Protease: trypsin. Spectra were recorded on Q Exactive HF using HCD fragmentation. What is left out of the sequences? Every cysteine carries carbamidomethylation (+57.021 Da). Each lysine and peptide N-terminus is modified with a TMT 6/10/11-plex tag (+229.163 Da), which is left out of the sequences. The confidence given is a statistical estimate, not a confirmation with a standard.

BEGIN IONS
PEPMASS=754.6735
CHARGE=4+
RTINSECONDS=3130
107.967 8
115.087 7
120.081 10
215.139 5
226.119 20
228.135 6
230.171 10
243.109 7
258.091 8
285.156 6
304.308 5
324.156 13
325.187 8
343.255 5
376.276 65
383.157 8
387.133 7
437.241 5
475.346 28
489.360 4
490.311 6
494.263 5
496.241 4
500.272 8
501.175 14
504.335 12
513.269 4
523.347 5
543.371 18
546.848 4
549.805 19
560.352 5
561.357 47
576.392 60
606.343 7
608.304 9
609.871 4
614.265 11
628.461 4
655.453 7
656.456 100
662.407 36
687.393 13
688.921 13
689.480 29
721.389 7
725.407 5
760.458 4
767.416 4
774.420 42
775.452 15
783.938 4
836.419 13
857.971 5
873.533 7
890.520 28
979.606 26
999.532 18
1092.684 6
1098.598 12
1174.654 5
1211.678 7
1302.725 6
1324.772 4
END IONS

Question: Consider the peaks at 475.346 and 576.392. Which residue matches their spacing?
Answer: Spacing 101.046 -> threonine (T), residue mass 101.048.

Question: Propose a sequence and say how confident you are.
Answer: LSQESPQVLLNQFPCENLLTVK
Probability: 99%

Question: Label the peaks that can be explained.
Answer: 120.081 is imm. F; 230.171 is cleaved tag; 325.187 is int. PQV; 343.255 is b1; 376.276 is y1; 387.133 is int. PCE; 475.346 is y2; 501.175 is int. PCEN; 576.392 is y3; 614.265 is int. PCENL; 687.393 is b4; 689.480 is y4; 725.407 is y10²⁺; 774.420 is b5; 999.532 is b7; 1098.598 is b8; 1211.678 is b9; 1302.725 is y9; 1324.772 is b10